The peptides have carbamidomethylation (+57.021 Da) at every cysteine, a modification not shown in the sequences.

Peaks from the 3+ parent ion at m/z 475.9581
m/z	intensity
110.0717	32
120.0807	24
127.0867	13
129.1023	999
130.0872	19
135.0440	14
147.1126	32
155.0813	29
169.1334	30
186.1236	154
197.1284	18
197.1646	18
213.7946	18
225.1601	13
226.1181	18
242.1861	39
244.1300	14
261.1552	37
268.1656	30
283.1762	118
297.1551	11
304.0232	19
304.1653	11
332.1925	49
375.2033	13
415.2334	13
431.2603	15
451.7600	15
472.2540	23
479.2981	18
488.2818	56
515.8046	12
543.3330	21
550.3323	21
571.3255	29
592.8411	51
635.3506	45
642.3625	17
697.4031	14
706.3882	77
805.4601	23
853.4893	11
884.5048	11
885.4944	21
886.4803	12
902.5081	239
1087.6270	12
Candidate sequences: {"LKPGKPVAFGVANK": "99%"}
Chemical formula: C67H112N18O16; Share of listed intensity explained: 81%; Bond coverage: 12 of 13; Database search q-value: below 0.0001; Residues whose order the peaks leave open: L1-K2
Annotated peaks:
m/z 129.10: y1-H2O
m/z 902.51: y9
m/z 283.18: internal KPG
m/z 706.39: y7
m/z 488.28: y5
m/z 592.84: y12^2
m/z 332.19: y3
m/z 635.35: y6
m/z 242.19: b2
m/z 261.16: y2
m/z 147.11: y1
m/z 268.17: internal PVA
m/z 571.33: internal PVAFGV
m/z 120.08: immonium F
m/z 472.25: internal PVAFG
m/z 805.46: y8
m/z 550.33: internal PGKPVA
m/z 130.09: y1-NH3
m/z 479.30: internal PGKPV
m/z 451.76: y9^2
m/z 431.26: y4
m/z 244.13: y2-NH3
m/z 415.23: internal PVAF
m/z 375.20: internal VAFG
m/z 225.16: b2-NH3
m/z 515.80: y10^2
m/z 1087.63: y11
m/z 304.17: internal FGV

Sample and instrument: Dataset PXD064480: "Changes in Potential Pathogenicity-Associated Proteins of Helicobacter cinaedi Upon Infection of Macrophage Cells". Sample source (organism): Helicobacter cinaedi CCUG 18818 = ATCC BAA-847. Proteins were cut into peptides with trypsin. The mass spectrometer used for acquisition was Q Exactive HF.